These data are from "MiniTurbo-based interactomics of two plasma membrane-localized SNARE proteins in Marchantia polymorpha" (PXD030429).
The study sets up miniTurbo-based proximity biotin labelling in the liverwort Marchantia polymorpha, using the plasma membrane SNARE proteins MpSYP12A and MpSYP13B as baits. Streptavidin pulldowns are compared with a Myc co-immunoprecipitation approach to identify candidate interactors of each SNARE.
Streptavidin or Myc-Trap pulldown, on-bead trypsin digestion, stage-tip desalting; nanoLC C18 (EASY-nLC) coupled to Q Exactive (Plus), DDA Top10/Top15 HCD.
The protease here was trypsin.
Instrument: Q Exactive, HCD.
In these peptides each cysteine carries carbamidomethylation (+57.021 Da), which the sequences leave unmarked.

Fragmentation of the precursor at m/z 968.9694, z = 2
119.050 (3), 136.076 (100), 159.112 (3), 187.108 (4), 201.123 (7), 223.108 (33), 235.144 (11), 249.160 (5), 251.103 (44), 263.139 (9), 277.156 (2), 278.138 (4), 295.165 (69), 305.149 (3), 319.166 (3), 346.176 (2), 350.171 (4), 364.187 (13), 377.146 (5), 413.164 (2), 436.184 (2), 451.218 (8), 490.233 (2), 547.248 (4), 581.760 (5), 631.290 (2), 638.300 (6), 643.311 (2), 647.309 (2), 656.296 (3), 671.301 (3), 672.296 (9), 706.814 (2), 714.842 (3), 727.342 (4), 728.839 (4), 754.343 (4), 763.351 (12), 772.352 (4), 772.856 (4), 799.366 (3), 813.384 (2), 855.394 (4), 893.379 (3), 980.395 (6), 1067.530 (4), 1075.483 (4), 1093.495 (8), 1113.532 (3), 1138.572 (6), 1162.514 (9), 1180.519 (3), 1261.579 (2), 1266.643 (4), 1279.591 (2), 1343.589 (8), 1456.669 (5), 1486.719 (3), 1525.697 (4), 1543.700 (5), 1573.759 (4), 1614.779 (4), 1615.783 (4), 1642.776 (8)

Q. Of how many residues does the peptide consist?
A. Residues: 17.

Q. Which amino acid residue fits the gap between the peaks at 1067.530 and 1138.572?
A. The difference is 71.042, which corresponds to alanine (A), residue mass 71.037.

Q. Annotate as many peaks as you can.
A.
- Imm-Y, 136.076
- SV-CO internal, 159.112
- SV internal, 187.108
- IS internal, 201.123
- a2, 223.108
- VY-CO internal, 235.144
- b2, 251.103
- VY internal, 263.139
- y2-H2O, 277.156
- y2, 295.165
- b3-H2O, 346.176
- SVY internal, 350.171
- b3, 364.187
- SGYQ internal, 436.184
- b4, 451.218
- b5-H2O, 490.233
- a6, 643.311
- b6, 671.301
- b12²⁺, 672.296
- b13²⁺, 728.839
- b14-H2O²⁺, 763.351
- b14²⁺, 772.352
- b14²⁺ M+1, 772.856
- b7, 799.366
- b15-NH3²⁺, 813.384
- y9, 1067.530
- b10, 1113.532
- y10, 1138.572
- y11, 1266.643
- b12, 1343.589
- b13, 1456.669
- y13, 1486.719
- b14-H2O, 1525.697
- b14, 1543.700
- y14, 1573.759
- a15, 1614.779
- a15 M+1, 1615.783
- b15, 1642.776

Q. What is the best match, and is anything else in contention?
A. SYISGYQASRDDLSVYL
Confidence: 0.99